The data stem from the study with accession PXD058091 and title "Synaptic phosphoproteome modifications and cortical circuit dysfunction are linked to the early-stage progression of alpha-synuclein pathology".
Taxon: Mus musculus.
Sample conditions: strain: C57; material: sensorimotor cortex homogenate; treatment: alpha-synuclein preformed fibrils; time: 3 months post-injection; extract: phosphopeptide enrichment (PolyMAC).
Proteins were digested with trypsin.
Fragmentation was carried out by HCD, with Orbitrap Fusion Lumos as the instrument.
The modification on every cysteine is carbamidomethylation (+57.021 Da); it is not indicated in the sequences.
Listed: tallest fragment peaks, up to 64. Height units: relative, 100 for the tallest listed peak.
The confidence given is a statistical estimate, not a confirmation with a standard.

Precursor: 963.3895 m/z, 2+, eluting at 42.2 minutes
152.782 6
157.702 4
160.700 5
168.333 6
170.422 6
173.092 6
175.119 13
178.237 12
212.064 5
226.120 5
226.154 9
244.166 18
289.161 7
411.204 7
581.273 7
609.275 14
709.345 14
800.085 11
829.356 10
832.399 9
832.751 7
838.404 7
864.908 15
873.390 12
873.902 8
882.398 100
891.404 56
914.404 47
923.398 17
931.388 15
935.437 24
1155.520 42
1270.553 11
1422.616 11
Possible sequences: {"GQRS[+79.9663]M[+15.9949]DGYPEQFCVR": "almost certain, 99%"}
PTMs: phosphorylation on S4 and oxidation on M5
Elemental formula: C76H117N24O29PS2
Matched intensity: 32%
Source protein: Leucine-rich repeat-containing protein 7 (Lrrc7, Q80TE7)
Protein positions: 1389-1403
Measured neutral mass: 1924.764 Da
Stretches of unproven order: G1-M5, G7-Y8, P9-E10, Q11-V14
Labelled peaks: y1 at 175.119 | y5 at 709.345 | y7 at 935.437 | y9 at 1155.520 | y10 at 1270.553 | b4-H3PO4 at 411.204 | p-H3PO4(2+) at 914.404 | p-CH4SO(2+) at 931.388